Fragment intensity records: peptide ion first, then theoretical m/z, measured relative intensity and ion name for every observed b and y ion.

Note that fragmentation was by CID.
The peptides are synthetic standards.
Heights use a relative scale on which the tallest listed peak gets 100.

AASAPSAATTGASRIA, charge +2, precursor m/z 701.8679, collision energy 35
203.139 1 y2
230.114 1 b3
301.151 3 b4
359.240 2 y3
398.203 1 b5
424.235 1 y9++
446.272 6 y4
485.235 2 b6
503.270 1 y11++
517.309 2 y5
551.796 100 y12++
556.273 5 b7
574.331 8 y6
587.315 13 y13++
600.802 16 b14++
627.310 3 b8
630.831 7 y14++
657.344 33 b15++
666.349 1 y15++
675.378 8 y7
728.357 2 b9
776.426 14 y8
829.405 3 b10
847.463 20 y9
886.427 1 b11
918.500 8 y10
957.464 3 b12
1005.532 4 y11
1044.496 1 b13
1102.585 49 y12
1173.622 1 y13
1200.597 1 b14
1260.654 1 y14

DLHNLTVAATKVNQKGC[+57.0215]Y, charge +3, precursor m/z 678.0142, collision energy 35
229.118 1 b2
264.118 1 y4++
297.156 1 b5++
328.147 1 y5++
342.112 4 y2
366.177 17 b3
385.169 1 y6++
397.214 1 b7++
399.133 3 y3
432.732 1 b8++
434.703 4 y7++
468.251 8 b9++
480.220 10 b4
498.750 7 y8++
518.775 3 b10++
527.228 9 y4
549.274 6 y9++
582.822 2 b11++
584.793 9 y10++
593.304 15 b5
620.311 20 y11++
632.356 10 b12++
655.287 7 y5
669.845 9 y12++
689.378 4 b13++
694.352 8 b6
720.369 36 y13++
753.407 7 b14++
769.330 25 y6
776.911 21 y14++
817.455 11 b15++
833.933 100 y15++
845.965 7 b16++
864.457 9 b8
868.398 32 y7
902.462 33 y16++
925.981 4 b17++
935.495 11 b9
959.004 1 y17++
996.493 7 y8
1036.542 8 b10
1097.541 5 y9
1164.637 1 b11
1168.578 3 y10
1239.615 3 y11
1263.706 1 b12
1338.683 1 y12
1377.749 1 b13
1439.731 1 y13
1505.807 1 b14
1552.815 1 y14
1633.902 1 b15

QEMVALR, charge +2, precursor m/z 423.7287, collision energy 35
175.119 10 y1
229.658 1 y4++
258.108 5 b2
288.203 19 y2
295.178 9 y5++
359.240 100 y3
389.149 2 b3
458.309 14 y4
488.217 2 b4
559.254 1 b5
589.349 13 y5
672.339 1 b6
718.392 1 y6

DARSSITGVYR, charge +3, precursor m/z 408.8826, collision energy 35
172.090 1 b3++
175.119 3 y1
187.071 3 b2
219.129 2 y3++
247.640 12 y4++
259.122 1 b5++
298.164 100 y5++
315.664 21 b6++
338.182 27 y2
343.172 30 b3
354.706 8 y6++
366.188 62 b7++
394.698 22 b8++
398.222 3 y7++
430.204 7 b4
437.251 18 y3
444.233 10 b9++
494.272 64 y4
517.237 10 b5
519.788 6 y9++
525.764 2 b10++
555.307 9 y10++
595.320 40 y5
630.321 49 b6
708.404 1 y6
731.368 8 b7
788.390 2 b8

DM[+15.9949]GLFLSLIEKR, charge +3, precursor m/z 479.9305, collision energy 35
152.111 1 y2++
175.119 1 y1
216.632 1 y3++
263.070 14 b2
273.174 1 y4++
303.214 6 y2
320.091 4 b3
329.716 1 y5++
373.232 7 y6++
429.774 12 y7++
432.257 4 y3
433.175 7 b4
503.308 24 y8++
545.341 4 y4
559.850 13 y9++
580.244 2 b5
588.361 100 y10++
658.425 1 y5
661.879 2 y11++
693.328 1 b6
745.457 2 y6
780.360 1 b7
858.541 1 y7
893.444 1 b8
1006.528 1 b9
1118.693 1 y9
1135.570 1 b10

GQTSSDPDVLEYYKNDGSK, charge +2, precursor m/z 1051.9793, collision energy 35
374.167 1 b4
406.193 2 y4
461.199 1 b5
520.236 4 y5
552.254 1 y9++
576.226 8 b6
608.796 1 y10++
648.331 7 y6
658.330 1 y11++
673.279 1 b7
715.844 1 y12++
764.370 23 y13++
788.306 3 b8
792.365 1 b14++
811.394 11 y7
821.883 2 y14++
849.386 1 b15++
865.399 4 y15++
887.374 7 b9
908.915 7 y16++
935.411 1 b17++
959.439 13 y17++
974.458 17 y8
978.927 4 b18++
1000.458 5 b10
1023.469 3 y18++
1103.500 14 y9
1129.501 5 b11
1216.584 18 y10
1292.564 4 b12
1315.653 17 y11
1430.680 3 y12
1455.627 4 b13
1527.733 100 y13
1583.722 2 b14
1642.760 5 y14
1697.765 1 b15
1729.792 3 y15
1812.792 13 b16
1816.824 2 y16
1869.814 1 b17
1917.871 2 y17

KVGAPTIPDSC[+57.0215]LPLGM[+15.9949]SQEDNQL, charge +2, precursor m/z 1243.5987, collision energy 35
356.229 2 b4
374.203 1 y3
453.282 1 b5
489.230 1 y4
554.330 4 b6
618.273 3 y5
620.324 1 b12++
667.414 93 b7
725.392 1 b14++
746.332 4 y6
764.466 2 b8
827.421 1 b16++
833.364 7 y7
879.493 21 b9
966.525 7 b10
980.399 3 y8
999.487 6 b19++
1037.420 19 y9
1057.001 5 b20++
1114.022 8 b21++
1126.556 11 b11
1150.505 5 y10
1178.051 34 b22++
1247.557 5 y11
1336.693 3 b13
1360.641 9 y12
1449.777 37 b14
1506.798 5 b15
1520.672 2 y13
1607.704 16 y14
1653.834 15 b16
1722.731 1 y15
1740.866 3 b17
1819.784 100 y16
1868.924 6 b18
1932.868 7 y17
1997.967 2 b19

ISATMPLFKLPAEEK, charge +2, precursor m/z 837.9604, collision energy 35
272.160 1 b3
276.155 4 y2
373.208 10 b4
405.198 2 y3
476.235 5 y4
495.278 1 b9++
504.249 6 b5
573.288 28 y5
586.340 18 y10++
600.346 4 b11++
601.301 3 b6
651.860 13 y11++
686.372 15 y6
700.386 3 b13++
702.384 14 y12++
714.385 6 b7
737.902 18 y13++
764.908 7 b14++
781.418 20 y14++
814.467 19 y7
861.454 3 b8
961.535 10 y8
989.549 9 b9
1074.619 6 y9
1102.633 20 b10
1171.672 100 y10
1199.686 3 b11
1270.723 3 b12
1302.713 10 y11
1399.765 13 b13
1403.760 3 y12
1474.797 1 y13
1528.808 10 b14
1561.829 1 y14

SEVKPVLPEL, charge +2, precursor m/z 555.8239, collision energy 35
217.082 7 b2
261.145 1 y2
271.153 1 b5++
316.150 4 b3
320.687 1 b6++
358.197 83 y3
398.252 1 y7++
425.755 6 b8++
444.245 2 b4
447.787 2 y8++
471.281 4 y4
490.277 22 b9++
512.308 2 y9++
541.298 1 b5
570.350 1 y5
640.366 5 b6
667.403 6 y6
753.451 100 b7
795.497 8 y7
850.503 1 b8
894.566 11 y8
979.546 5 b9
1023.608 1 y9

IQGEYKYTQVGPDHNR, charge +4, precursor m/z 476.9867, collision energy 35
142.745 1 y3+++
145.085 1 y2++
175.119 1 y1
181.087 1 y4+++
213.438 8 y5+++
213.614 8 y3++
242.150 33 b2
265.468 1 y7+++
271.128 1 y4++
289.162 2 y2
299.171 3 b3
308.155 1 y8+++
319.654 10 y5++
341.837 2 y9+++
348.165 17 y6++
396.191 4 y10+++
397.699 9 y7++
426.221 6 y3
428.214 11 b4
438.890 2 y11+++
441.721 1 b7++
461.728 6 y8++
492.245 2 b8++
493.244 56 y12+++
512.252 5 y9++
536.258 6 y13+++
539.595 2 b14+++
541.248 2 y4
577.609 2 b15+++
591.277 2 b5
593.784 20 y10++
597.952 100 y15+++
605.809 1 b10++
634.320 2 b11++
638.300 11 y5
657.831 3 y11++
695.322 9 y6
719.372 2 b6
740.359 3 b13++
794.390 2 y7
803.884 1 y13++
832.395 1 y14++
882.436 1 b7
983.483 1 b8
1111.542 1 b9
1210.610 1 b10

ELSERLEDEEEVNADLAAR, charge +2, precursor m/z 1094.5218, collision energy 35
317.193 1 y3
330.166 1 b3
430.277 37 y4
459.209 1 b4
544.273 1 y10++
545.304 2 y5
551.257 1 b9++
615.310 4 b5
616.341 4 y6
666.307 1 y12++
680.299 1 b11++
728.394 3 b6
729.833 1 b12++
730.384 7 y7
786.855 1 b13++
787.371 1 y14++
822.373 1 b14++
829.453 20 y8
857.436 17 b7
865.421 24 y15++
879.887 1 b15++
929.943 5 y16++
936.429 1 b16++
958.495 16 y9
971.947 1 b17++
972.463 97 b8
973.458 43 y17++
1087.538 5 y10
1101.506 5 b9
1216.580 100 y11
1230.548 8 b10
1331.607 20 y12
1359.591 11 b11
1458.659 5 b12
1460.650 4 y13
1572.702 2 b13
1573.734 10 y14
1643.740 4 b14
1758.766 32 b15
1871.850 2 b16
1942.888 1 b17